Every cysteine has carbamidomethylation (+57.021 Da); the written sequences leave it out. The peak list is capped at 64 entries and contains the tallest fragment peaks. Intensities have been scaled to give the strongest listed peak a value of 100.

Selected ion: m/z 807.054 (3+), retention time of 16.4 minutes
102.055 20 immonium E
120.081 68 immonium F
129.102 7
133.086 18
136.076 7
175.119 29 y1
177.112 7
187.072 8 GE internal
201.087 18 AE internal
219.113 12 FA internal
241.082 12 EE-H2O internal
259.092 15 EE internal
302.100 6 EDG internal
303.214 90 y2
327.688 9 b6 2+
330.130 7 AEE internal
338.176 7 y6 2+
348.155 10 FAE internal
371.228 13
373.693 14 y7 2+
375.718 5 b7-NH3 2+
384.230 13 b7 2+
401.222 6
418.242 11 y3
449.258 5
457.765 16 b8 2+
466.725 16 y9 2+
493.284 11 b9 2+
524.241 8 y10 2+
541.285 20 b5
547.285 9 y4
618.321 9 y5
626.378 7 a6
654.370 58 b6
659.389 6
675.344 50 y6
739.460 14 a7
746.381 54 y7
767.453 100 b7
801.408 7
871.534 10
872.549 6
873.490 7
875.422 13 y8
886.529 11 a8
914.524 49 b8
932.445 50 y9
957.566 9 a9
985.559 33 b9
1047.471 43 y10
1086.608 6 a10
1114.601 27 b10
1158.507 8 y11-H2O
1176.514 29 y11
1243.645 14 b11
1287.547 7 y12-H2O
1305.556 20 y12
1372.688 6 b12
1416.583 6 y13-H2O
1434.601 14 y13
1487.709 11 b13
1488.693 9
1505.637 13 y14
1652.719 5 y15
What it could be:
1. ARQNALLFAEEEDGEAGAEDKR (near certain, 99%)
Modifications: none; Formula: C100H159N31O39; Matched intensity: 91%; Bond coverage: 17 of 21; Precursor neutral mass: 2418.140 Da

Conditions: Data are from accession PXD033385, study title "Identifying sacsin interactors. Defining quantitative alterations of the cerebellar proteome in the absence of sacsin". Species in the dataset: Homo sapiens and Mus musculus. Sample details: strain: SH-SY5Y; material: SH-SY5Y cells differentiated into neurons; genotype: SACS knockout; treatment: anti-sacsin immunoprecipitation; extract: sacsin immunoprecipitation eluate; method: Q Exactive HF. Protease: trypsin. The spectra were recorded with HCD fragmentation.